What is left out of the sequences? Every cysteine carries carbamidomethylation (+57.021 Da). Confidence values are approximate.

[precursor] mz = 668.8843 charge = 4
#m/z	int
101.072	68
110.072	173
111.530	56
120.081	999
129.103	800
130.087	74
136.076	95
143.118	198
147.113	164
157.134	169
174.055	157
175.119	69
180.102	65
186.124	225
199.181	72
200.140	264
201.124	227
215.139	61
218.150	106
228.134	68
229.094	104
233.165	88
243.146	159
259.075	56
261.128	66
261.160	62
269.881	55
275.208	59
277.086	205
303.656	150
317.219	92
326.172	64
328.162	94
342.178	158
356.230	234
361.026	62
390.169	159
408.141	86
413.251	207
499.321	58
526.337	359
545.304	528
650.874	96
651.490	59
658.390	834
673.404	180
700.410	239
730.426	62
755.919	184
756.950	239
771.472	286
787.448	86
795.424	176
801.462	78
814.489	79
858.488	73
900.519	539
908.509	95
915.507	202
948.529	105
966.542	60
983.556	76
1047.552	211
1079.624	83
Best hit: GGKIGLFGGAGVGKTVLIM(+15.99)ELINNVAK - 99%
Modifications: oxidation on M19 | Molecular formula: C120H206N32O34S | Explained intensity: 77% | Cleavages seen: 21 of 26 | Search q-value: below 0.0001 | Order not shown by the fragments: G1-K3, V12-G13, K14-T15
Matched peaks: 147.113 y1 | 218.150 y2 | 317.219 y3 | 545.304 y5 | 658.390 y6 | 771.472 y7 | 900.519 y8 | 1047.552 y9 | 801.462 y14++ | 243.146 b3 | 356.230 b4 | 413.251 b5 | 526.337 b6 | 673.404 b7 | 730.426 b8 | 787.448 b9 | 858.488 b10 | 915.507 b11 | 650.874 b15++ | 700.410 b16++ | 756.950 b17++ | 129.103 y1-H2O | 130.087 y1-NH3 | 200.140 y2-H2O | 201.124 y2-NH3 | 983.556 y9-CH4SO | 186.124 int(GK) | 228.134 int(IN) | 229.094 int(NN) | 233.165 int(LF-CO) | 259.075 int(M(+15.99)E-H2O) | 261.128 int(IM(+15.99)) | 261.160 int(LF) | 277.086 int(M(+15.99)E) | 328.162 int(NNV) | 342.178 int(INN) | 390.169 int(IM(+15.99)E) | 120.081 imm F

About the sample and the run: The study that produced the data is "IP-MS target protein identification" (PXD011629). Sample details: material: SDS-PAGE gel band of immunoprecipitate; treatment: immunoprecipitation with monoclonal antibody; extract: antibody pull-down, in-gel digest. The enzyme used for digestion was trypsin. The peptide ions were fragmented by HCD.